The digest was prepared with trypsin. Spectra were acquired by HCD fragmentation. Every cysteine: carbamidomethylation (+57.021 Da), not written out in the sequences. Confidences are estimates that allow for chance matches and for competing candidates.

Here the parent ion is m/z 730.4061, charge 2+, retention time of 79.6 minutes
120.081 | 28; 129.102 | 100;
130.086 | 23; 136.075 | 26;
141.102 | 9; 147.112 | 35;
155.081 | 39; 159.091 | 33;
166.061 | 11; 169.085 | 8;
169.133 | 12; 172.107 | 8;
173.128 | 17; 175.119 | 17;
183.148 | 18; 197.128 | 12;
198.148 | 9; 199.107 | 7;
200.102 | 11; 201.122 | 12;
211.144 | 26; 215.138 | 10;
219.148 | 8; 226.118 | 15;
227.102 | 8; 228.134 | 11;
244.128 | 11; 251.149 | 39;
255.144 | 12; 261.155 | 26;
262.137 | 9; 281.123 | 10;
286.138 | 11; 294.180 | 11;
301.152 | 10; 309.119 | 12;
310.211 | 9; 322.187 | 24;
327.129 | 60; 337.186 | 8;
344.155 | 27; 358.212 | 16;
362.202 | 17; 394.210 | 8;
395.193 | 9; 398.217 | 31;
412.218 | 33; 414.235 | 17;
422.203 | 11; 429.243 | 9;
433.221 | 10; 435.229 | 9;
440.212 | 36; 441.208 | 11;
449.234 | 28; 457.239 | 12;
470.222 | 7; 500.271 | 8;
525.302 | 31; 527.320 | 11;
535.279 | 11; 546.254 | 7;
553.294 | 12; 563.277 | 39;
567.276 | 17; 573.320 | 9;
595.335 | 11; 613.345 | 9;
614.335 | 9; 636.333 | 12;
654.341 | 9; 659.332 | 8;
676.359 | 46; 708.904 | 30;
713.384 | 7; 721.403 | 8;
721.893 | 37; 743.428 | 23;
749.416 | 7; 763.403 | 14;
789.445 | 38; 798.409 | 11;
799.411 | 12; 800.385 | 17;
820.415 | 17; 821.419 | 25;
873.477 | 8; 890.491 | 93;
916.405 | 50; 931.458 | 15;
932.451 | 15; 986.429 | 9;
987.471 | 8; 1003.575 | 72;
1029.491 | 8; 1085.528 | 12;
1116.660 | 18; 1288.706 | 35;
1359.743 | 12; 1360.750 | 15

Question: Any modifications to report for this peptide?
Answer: Yes, the peptide carries carbamylation on the N-terminus.

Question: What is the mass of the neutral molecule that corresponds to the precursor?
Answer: Applying (m/z − 1.00728) × 2 yields 1458.798 Da.

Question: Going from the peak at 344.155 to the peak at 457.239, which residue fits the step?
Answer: gap=113.084; residue=leucine or isoleucine (L/I); residue mass=113.084

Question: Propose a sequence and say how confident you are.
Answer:
1. (+43.01)-KGDILTLLNSTNK 0.99

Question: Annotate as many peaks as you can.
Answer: 129.102 (y1-18), 130.086 (y1-17), 147.112 (y1), 172.107 (b1), 244.128 (y2-17), 261.155 (y2), 286.138 (internal GDI), 327.129 (b3-17), 344.155 (b3), 362.202 (y3), 429.243 (a4), 440.212 (b4-17), 449.234 (y4), 457.239 (b4), 546.254 (y5-17), 553.294 (b5-17), 563.277 (y5), 654.341 (b6-17), 659.332 (y6-17), 676.359 (y6), 721.403 (precursor-18^2), 721.893 (precursor-17^2), 789.445 (y7), 890.491 (y8), 1003.575 (y9), 1116.660 (y10), 1288.706 (y12)

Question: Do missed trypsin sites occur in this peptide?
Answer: 1, namely after K1.

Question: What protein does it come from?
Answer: Spectrin alpha chain, non-erythrocytic 1 (SPTAN1, Q13813), residues 990 to 1002.

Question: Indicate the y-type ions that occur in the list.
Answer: y1, y2, y3, y4, y5, y6, y7, y8, y9, y10 and y12.

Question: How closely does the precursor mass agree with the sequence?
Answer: Calculated m/z: 730.4094; error: -4.5 ppm.